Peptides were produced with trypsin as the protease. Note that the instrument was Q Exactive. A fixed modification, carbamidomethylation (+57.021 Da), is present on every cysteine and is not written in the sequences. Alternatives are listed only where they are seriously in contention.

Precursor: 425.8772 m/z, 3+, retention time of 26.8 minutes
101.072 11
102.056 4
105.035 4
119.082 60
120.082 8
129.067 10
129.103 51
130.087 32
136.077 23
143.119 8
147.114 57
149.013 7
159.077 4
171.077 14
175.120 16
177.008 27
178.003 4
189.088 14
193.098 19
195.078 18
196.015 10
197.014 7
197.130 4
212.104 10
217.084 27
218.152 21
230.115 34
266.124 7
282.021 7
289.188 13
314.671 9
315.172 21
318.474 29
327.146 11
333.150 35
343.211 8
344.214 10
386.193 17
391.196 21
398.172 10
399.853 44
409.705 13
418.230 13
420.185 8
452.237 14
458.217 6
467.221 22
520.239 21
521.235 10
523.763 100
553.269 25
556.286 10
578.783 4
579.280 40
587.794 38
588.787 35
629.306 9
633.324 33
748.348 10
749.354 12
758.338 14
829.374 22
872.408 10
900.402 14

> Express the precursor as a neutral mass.
1274.610 Da. Working: subtract the proton mass 1.00728 from the m/z, then multiply by 3.

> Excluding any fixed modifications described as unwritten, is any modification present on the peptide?
Modifications to report: none.

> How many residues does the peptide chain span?
Its length is 11 residues.

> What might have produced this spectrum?
TQIDREDEAAK - 99%

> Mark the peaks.
- immonium Q, 101.072
- immonium E, 102.056
- y1-H2O, 129.103
- y1-NH3, 130.087
- y1, 147.114
- b2-H2O, 212.104
- y2, 218.152
- b2, 230.115
- y3, 289.188
- y7^2, 409.705
- y4, 418.230
- y8-H2O^2, 458.217
- y8^2, 467.221
- b9-NH3^2, 521.235
- y9^2, 523.763
- y10-H2O^2, 578.783
- y10-NH3^2, 579.280
- y10^2, 587.794
Probably mixed in: TDLESER, charge 2, m/z 425.20; its peaks: y1 175.120, b2 217.084, y3 391.196, y4 520.239, y5 633.324, y6 748.348